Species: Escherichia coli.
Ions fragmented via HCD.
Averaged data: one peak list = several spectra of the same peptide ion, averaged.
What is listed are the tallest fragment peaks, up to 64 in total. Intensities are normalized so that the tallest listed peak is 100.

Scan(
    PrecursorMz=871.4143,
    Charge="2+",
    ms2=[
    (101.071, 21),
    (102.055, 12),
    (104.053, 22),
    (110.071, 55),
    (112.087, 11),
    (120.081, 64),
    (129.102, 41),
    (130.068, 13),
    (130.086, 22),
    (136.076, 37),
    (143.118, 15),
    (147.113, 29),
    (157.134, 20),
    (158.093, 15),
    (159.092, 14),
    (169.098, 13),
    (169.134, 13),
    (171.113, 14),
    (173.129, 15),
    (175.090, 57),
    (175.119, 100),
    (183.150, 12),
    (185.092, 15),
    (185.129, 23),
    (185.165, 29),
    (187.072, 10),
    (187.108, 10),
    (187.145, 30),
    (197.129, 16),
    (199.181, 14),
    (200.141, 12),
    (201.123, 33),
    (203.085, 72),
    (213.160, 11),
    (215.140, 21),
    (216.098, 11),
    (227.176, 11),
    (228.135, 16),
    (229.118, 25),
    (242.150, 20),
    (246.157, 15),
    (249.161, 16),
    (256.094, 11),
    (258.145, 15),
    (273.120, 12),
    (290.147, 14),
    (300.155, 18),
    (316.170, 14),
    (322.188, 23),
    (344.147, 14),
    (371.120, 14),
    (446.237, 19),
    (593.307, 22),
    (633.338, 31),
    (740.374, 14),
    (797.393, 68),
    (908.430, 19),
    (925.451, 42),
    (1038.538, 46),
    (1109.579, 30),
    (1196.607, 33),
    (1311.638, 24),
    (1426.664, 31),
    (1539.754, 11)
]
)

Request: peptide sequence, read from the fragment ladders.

The precursor appears at m/z 871.4143 with charge 2+; its neutral mass is 1740.814 Da.

y series, reading in from the C-terminus, initial value water plus a proton (19.018):
y1 175.119: +156.101 = R
y2 290.147: +115.028 = D
y(n) 446.237: +156.090 = perhaps R, or G + V (order unknown)
y(n) 593.307: +147.070 = F
y(n) 740.374: +147.067 = F
y(n) 797.393: +57.019 = G
y(n) 925.451: +128.058 = Q
y(n) 1038.538: +113.087 = L/I
y(n) 1109.579: +71.041 = A
y(n) 1196.607: +87.028 = S
y(n) 1311.638: +115.031 = D
y(n) 1426.664: +115.026 = D
y(n) 1539.754: +113.090 = L/I
Gap from the last y ion to MH+: 202.07 = perhaps A + M, or C + V, or D + S (order unknown)

Series: b; read from: N-terminus; start: a proton (1.007):
b2 203.085: +202.078 = perhaps A + M, or C + V, or D + S, or T + T (order unknown)
b3 316.170: +113.085 = L/I

So far the sequence reads [gap 202.078]LDDSALQGFF[gap 156.090]DR, with masses in place of the unread parts. Each L may be isoleucine.

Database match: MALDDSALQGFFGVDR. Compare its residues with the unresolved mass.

202.078: MA, 202.078 by calculation
156.090: GV, 156.090 by calculation
Whole peptide: calculated 1740.814 Da, measured 1740.814.

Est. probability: 0.99
Explained peaks: 101.071 = imm Q, 104.053 = imm M, 112.087 = imm R-17, 120.081 = imm F, 157.134 = AL-28 internal, 158.093 = y(1)-17, 175.090 = a(2), 175.119 = y(1), 185.129 = AL internal, 201.123 = LD-28 internal, 203.085 = b(2), 229.118 = LD internal, 242.150 = LQ internal, 273.120 = y(2)-17, 290.147 = y(2), 300.155 = ALD internal, 316.170 = b(3), 344.147 = LDD internal, 446.237 = y(4), 593.307 = y(5), 740.374 = y(6), 797.393 = y(7), 908.430 = y(8)-17, 925.451 = y(8), 1038.538 = y(9), 1109.579 = y(10), 1196.607 = y(11), 1311.638 = y(12), 1426.664 = y(13), 1539.754 = y(14)